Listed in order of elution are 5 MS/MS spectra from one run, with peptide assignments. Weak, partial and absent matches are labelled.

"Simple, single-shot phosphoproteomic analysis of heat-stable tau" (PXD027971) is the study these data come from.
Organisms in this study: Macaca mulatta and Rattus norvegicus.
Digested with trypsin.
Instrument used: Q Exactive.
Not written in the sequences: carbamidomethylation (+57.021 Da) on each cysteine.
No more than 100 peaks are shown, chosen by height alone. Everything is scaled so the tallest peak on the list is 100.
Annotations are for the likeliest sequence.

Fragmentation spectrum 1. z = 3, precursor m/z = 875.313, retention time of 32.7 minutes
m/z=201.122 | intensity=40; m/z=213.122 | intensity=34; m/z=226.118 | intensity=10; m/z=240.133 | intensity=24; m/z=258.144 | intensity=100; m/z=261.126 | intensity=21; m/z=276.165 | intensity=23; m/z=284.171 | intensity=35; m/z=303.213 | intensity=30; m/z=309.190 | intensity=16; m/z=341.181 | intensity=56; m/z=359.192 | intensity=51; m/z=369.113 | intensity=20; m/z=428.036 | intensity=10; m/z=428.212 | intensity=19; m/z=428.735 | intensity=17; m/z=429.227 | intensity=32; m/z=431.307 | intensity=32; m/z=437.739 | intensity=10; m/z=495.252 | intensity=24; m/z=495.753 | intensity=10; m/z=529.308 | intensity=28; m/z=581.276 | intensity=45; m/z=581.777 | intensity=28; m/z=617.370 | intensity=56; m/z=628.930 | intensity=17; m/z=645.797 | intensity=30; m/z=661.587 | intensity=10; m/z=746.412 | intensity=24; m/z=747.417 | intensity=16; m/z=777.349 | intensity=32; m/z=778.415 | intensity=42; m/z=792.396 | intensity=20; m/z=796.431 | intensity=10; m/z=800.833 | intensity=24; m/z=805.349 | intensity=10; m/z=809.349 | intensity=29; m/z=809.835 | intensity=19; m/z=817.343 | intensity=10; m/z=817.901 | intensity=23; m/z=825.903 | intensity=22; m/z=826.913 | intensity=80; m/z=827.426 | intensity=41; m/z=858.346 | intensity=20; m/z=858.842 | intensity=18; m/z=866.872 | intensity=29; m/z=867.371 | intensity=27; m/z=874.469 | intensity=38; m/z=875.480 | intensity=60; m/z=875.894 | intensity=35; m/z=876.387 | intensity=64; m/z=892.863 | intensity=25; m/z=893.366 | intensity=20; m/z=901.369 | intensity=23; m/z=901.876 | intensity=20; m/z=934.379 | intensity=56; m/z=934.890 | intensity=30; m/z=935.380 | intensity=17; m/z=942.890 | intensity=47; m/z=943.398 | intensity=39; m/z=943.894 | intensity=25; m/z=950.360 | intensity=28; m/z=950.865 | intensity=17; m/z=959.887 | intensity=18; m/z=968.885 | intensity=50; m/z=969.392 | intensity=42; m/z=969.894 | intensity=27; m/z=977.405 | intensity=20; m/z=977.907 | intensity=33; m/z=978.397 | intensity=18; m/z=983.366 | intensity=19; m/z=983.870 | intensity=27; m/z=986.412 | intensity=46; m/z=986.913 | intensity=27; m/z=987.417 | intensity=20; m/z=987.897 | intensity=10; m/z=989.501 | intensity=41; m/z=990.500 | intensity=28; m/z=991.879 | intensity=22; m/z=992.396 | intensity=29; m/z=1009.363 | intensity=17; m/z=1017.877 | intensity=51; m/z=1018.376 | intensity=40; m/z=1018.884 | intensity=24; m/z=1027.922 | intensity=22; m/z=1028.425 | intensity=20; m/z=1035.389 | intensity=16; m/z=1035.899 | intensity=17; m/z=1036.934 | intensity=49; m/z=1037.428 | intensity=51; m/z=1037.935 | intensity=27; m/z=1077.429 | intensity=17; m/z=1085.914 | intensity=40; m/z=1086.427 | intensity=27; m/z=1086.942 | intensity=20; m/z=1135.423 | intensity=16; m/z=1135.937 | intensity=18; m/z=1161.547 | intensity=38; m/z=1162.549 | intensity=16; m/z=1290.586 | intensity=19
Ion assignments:
y2+: 303.21
y3+: 431.31
y5+: 617.37
y5++: 309.19
y6+: 746.41
y7++: 437.74
y8+: 989.50
y8++: 495.25
y10+: 1161.55
y10++: 581.28
y11+: 1290.59
y11++: 645.80
y14++: 858.35
b3+: 258.14
b4+: 359.19
y7-H2O++: 428.74
y7-NH3++: 429.23
y14-H3PO4++: 809.35
y16-H3PO4++: 950.36
b3-H2O+: 240.13
b4-H2O+: 341.18
b5-H3PO4+: 428.21
y8++ 13C: 495.75
y10++ 13C: 581.78
y6+ 13C: 747.42
y14++ 13C: 858.84
y16-H3PO4++ 13C: 950.87
y8+ 13C: 990.50
y10+ 13C: 1162.55
Peptide call: TGVTS[Phospho]TS[Phospho]DS[Phospho]EEEGDDQEGEKKR (0.40); TGVT[Phospho]STS[Phospho]DS[Phospho]EEEGDDQEGEKKR (0.25); TGVTST[Phospho]S[Phospho]DS[Phospho]EEEGDDQEGEKKR (0.25)

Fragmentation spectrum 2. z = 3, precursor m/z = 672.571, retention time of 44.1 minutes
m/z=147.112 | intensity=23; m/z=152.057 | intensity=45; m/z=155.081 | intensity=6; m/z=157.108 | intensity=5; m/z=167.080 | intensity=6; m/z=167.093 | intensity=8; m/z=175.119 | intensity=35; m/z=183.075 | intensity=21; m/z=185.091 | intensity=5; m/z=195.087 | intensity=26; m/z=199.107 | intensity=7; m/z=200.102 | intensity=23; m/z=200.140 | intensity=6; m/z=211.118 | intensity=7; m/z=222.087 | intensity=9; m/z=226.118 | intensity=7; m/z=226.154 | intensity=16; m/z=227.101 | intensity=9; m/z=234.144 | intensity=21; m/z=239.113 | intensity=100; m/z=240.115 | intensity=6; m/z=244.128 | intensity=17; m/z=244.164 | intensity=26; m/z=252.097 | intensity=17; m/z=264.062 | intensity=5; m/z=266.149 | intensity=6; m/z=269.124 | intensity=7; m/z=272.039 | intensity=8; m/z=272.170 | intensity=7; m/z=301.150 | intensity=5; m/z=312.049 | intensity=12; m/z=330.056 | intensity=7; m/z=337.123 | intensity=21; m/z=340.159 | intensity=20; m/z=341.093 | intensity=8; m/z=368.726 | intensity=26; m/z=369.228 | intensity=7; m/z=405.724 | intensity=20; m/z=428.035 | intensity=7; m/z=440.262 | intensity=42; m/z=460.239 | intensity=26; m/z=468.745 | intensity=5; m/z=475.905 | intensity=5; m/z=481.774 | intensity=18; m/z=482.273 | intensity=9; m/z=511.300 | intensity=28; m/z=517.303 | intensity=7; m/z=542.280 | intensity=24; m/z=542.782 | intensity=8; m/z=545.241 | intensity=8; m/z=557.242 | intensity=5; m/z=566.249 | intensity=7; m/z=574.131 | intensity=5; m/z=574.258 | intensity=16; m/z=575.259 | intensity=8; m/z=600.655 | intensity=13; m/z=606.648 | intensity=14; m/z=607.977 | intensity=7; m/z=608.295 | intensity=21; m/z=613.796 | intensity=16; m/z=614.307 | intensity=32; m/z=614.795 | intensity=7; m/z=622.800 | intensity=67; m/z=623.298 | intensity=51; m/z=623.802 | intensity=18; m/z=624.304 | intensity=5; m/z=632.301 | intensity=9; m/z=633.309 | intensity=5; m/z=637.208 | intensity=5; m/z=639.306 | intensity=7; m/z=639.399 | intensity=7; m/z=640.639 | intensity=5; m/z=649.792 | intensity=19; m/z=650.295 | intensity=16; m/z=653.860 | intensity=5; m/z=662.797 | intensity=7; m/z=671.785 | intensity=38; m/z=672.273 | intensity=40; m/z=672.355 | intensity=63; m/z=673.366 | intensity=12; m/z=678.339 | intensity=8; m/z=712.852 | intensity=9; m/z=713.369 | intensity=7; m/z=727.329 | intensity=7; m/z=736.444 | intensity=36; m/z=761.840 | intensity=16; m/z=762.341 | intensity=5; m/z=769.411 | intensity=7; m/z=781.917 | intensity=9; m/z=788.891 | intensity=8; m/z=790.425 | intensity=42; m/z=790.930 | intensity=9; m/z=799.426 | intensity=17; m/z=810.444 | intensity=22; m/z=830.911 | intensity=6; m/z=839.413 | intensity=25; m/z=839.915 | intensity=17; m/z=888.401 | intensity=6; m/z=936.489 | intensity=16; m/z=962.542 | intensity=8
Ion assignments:
y1+: 175.12
y2+: 272.17
y4+: 440.26
y5+: 511.30
y6+: 639.40
y7+: 736.44
y7++: 368.73
y9+: 962.54
y9++: 481.77
b2+: 200.10
y1-H2O+: 157.11
b2-NH3+: 183.08
b3-H3PO4+: 269.12
b4-H3PO4+: 340.16
int. PAP: 266.15
y7++ 13C: 369.23
y9++ 13C: 482.27
Peptide call: AQS[Phospho]AS[Phospho]DS[Phospho]S[Phospho]PEPKAPAPR (0.98)
Backbone bonds with an ion: 8 of 16
Stretches of unproven order: A1-Q2, S3-S8, P9-E10, P14-A15

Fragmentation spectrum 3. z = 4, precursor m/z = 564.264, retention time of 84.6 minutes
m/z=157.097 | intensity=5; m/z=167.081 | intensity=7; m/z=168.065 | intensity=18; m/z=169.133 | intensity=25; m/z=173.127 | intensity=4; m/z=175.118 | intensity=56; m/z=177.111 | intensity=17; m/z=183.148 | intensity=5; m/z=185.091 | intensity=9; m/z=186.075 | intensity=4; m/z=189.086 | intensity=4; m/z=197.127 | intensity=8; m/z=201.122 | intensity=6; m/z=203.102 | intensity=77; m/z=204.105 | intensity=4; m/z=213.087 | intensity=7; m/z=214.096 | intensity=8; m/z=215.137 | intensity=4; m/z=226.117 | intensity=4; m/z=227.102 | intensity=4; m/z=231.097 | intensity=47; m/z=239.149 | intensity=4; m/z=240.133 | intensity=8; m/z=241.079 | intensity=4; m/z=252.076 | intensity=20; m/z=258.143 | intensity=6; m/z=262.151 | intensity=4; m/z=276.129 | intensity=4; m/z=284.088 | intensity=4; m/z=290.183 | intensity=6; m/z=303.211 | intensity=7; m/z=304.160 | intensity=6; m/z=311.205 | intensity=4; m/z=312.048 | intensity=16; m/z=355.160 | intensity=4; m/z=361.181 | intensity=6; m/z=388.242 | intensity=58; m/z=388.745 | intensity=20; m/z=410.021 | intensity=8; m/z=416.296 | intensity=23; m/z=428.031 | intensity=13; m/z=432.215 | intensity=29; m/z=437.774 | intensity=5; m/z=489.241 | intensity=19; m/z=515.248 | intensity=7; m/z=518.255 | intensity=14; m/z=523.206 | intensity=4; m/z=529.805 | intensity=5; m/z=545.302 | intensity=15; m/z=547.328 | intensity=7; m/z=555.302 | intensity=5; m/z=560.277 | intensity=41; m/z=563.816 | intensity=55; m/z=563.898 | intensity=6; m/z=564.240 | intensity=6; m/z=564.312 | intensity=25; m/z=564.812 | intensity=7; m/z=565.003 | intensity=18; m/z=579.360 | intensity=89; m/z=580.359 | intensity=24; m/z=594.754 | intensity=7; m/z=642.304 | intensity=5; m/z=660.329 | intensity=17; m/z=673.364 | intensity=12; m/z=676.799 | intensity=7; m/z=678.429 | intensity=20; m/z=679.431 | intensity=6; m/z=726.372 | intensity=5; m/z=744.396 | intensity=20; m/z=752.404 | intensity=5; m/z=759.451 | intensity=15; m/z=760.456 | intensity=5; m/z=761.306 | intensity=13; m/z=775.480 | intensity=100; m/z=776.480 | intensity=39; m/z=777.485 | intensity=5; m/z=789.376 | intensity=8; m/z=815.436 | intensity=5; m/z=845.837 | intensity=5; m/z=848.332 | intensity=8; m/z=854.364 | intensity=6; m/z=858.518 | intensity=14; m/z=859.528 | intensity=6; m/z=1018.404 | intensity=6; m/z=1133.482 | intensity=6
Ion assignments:
y1+: 175.12
y2+: 304.16
y3+: 432.22
y4+: 545.30
y5+: 660.33
y6+: 789.38
b7+: 761.31
b8+: 848.33
b11++: 594.75
b15++: 854.36
b15-NH3++: 845.84
a2+: 189.09
Peptide call: TDRGTDDSPKDFQEDLQER at M+2 (0.98)
Backbone bonds with an ion: 9 of 18
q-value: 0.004
Stretches of unproven order: T1-D7, P9-D11, F12-Q13

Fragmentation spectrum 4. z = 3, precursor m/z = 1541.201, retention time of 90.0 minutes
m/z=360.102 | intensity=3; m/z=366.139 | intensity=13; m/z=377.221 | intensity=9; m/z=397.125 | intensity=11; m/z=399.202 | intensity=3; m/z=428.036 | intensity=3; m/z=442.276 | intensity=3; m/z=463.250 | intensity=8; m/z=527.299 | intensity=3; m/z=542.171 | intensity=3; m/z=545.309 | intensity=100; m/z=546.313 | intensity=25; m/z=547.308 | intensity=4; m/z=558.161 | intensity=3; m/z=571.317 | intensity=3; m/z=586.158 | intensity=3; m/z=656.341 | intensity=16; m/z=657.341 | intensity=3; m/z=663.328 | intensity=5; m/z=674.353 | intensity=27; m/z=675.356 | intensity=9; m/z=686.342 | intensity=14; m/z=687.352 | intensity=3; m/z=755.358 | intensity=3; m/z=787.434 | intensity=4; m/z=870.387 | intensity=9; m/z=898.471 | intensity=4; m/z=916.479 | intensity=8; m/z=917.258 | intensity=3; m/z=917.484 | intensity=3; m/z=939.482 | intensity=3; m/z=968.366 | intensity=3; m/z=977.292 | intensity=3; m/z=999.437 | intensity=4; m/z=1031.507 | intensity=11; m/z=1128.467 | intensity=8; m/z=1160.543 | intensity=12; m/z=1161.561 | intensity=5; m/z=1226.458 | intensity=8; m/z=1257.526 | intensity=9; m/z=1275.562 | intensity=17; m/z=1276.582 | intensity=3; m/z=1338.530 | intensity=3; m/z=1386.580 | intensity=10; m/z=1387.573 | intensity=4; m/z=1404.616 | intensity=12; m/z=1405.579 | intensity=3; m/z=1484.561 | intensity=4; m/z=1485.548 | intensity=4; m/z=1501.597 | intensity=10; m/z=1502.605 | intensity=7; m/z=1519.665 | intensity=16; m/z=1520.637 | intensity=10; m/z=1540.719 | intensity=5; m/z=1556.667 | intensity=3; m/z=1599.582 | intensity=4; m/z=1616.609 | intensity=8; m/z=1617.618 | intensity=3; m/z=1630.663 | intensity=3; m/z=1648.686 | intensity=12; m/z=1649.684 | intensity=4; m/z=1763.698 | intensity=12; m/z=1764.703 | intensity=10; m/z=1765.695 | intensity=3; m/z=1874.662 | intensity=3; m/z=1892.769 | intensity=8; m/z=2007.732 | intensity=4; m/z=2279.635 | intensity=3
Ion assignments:
y3+: 377.22
y5+: 545.31
y6+: 674.35
y7+: 787.43
y8+: 916.48
y9+: 1031.51
y10+: 1160.54
y11+: 1275.56
y12+: 1404.62
y13+: 1519.67
y14+: 1648.69
y15+: 1763.70
y16+: 1892.77
b4+: 442.28
b5+: 571.32
b6+: 686.34
b8+: 968.37
b10+: 1226.46
b12+: 1484.56
b13+: 1599.58
y6-H2O+: 656.34
y8-H2O+: 898.47
y14-H2O+: 1630.66
b7-H3PO4+: 755.36
b8-H3PO4+: 870.39
b9-H3PO4+: 999.44
b10-H3PO4+: 1128.47
b11-H3PO4+: 1257.53
b12-H3PO4+: 1386.58
b13-H3PO4+: 1501.60
b14-H3PO4+: 1616.61
int. EDD: 360.10
int. PAVM: 399.20
y5+ 13C: 546.31
y6-H2O+ 13C: 657.34
y6+ 13C: 675.36
b6+ 13C: 687.35
y8+ 13C: 917.48
b12-H3PO4+ 13C: 1387.57
b13-H3PO4+ 13C: 1502.61
b14-H3PO4+ 13C: 1617.62
y14+ 13C: 1649.68
y15+ 13C: 1764.70
y15+ 13C2: 1765.70
Peptide call: NAKKEDS[Phospho]DEEEEDDS[Phospho]EEDDEDDEDEDEDEDEIEPAVMK at M+1 (0.99)
Backbone bonds with an ion: 20 of 37
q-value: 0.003
Stretches of unproven order: N1-K4, S7-D8, D14-D22, P34-A35, V36-K38

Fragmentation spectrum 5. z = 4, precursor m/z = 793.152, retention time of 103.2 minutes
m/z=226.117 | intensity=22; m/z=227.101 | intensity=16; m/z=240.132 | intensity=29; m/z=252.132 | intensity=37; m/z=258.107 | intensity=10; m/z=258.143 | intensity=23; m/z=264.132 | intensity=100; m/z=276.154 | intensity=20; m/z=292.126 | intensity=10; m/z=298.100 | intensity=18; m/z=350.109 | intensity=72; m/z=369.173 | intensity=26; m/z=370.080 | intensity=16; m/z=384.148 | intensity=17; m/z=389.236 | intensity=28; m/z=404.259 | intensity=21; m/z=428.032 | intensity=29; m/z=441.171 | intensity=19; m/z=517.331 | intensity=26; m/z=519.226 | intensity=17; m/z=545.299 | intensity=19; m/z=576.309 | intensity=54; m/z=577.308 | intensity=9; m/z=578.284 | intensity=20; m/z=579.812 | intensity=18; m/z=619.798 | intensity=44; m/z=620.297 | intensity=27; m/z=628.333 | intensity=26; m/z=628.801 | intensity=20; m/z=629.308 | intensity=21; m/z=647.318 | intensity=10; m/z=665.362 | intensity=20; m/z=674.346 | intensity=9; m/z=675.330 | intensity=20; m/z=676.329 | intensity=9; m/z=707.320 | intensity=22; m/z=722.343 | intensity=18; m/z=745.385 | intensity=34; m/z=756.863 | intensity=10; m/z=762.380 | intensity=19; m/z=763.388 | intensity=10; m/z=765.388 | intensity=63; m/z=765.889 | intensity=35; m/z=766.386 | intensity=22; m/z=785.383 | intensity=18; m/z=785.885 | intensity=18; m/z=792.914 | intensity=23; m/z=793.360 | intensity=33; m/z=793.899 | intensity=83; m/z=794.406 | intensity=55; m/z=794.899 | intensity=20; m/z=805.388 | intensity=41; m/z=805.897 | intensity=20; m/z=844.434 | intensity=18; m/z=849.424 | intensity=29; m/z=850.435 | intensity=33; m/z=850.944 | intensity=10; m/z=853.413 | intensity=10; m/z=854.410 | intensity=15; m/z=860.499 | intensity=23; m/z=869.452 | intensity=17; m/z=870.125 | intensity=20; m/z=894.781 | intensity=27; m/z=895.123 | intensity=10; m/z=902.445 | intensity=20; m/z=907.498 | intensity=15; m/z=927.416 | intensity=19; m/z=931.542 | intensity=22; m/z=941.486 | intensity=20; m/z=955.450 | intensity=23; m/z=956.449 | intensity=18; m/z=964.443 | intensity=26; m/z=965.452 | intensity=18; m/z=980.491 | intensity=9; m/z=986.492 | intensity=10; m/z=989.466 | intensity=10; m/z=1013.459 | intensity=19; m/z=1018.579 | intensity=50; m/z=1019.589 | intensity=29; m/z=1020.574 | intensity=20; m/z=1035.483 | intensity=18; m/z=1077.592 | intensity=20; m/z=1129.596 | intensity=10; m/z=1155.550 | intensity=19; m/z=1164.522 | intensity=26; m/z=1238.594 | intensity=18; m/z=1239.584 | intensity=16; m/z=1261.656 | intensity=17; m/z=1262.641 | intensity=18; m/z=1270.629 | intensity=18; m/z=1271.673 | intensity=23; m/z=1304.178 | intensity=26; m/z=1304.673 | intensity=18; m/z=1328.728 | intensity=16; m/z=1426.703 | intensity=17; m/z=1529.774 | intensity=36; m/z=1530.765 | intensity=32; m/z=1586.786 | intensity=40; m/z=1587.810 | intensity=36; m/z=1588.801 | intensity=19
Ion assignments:
y2+: 276.15
y3+: 389.24
y4+: 517.33
y7+: 860.50
y8+: 931.54
y9+: 1018.58
y11+: 1261.66
y14+: 1529.77
y14++: 765.39
y15+: 1586.79
y16++: 850.44
y2-H2O+: 258.14
y10-NH3+: 1129.60
y15-NH3++: 785.38
int. PGND: 384.15
y14++ 13C: 765.89
y14++ 13C2: 766.39
y15-NH3++ 13C: 785.89
y16++ 13C: 850.94
y9+ 13C: 1019.59
y14+ 13C: 1530.77
Peptide call: NVPATPPRTGS[Phospho]PLTIGPGNDQSATEIKIEK at M+1 (0.60); NVPAT[Phospho]PPRTGSPLTIGPGNDQSATEIKIEK at M+1 (0.25)